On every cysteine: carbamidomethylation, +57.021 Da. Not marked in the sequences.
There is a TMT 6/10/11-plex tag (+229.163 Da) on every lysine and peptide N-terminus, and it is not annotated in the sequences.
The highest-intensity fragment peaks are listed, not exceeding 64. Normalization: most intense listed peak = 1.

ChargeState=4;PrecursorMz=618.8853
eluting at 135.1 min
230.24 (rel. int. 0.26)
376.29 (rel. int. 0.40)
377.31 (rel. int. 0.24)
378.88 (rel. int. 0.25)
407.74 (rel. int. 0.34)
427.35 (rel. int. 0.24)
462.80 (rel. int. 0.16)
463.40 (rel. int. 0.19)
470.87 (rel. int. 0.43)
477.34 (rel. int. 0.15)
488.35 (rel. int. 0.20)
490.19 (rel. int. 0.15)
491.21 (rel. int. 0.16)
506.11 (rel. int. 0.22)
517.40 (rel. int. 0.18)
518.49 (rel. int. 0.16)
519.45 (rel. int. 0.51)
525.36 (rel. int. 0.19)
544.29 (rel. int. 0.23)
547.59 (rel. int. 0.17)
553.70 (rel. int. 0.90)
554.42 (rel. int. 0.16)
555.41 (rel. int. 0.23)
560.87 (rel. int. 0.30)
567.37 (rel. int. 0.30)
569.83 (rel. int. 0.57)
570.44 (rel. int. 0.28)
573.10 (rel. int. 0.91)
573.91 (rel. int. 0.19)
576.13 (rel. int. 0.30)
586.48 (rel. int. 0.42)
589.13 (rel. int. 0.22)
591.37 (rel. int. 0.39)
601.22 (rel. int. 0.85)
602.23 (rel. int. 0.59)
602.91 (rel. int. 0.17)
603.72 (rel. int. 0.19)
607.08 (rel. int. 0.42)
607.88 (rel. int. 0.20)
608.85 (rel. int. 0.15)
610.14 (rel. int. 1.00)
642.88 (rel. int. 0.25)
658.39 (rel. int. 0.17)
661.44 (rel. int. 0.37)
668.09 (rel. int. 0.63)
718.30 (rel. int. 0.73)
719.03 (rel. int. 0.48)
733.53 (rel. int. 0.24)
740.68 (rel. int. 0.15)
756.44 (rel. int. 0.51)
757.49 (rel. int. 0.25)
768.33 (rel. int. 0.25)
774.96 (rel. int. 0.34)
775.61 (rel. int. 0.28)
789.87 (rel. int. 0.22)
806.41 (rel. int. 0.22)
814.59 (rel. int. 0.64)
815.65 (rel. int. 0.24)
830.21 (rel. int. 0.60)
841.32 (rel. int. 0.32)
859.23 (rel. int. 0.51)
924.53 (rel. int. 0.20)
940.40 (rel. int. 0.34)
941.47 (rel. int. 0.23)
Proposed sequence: IVQWPAITYKPLLDK - very strong
PTMs: only the fixed ones | Formula: C111[13C]12H197N22[15N]3O27 | Error: -0.1 ppm | Explained intensity: 36% | Cleavages seen: 8 of 14 | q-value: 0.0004 | Source protein: Lysine-specific demethylase 3A (KDM3A, Q9Y4C1) | Protein positions: 108-122
Labelled peaks: 573.10 y11+++, 718.30 y8++, 814.59 y5, 668.09 y7++, 830.21 b10++, 569.83 b8++, 519.45 b7++, 859.23 y11++, 756.44 b4, 376.29 y1, 774.96 y9++, 560.87 b8-H2O++, 570.44 b3, 757.49 b4 iso1, 815.65 y5 iso1, 924.53 b6, 491.21 y2

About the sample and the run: The material is from Homo sapiens. Experimental condition: fraction: 17. The digest was prepared with trypsin. Data were collected with CID fragmentation on Orbitrap Fusion Lumos. Fragment m/z values are accurate only to about 0.5.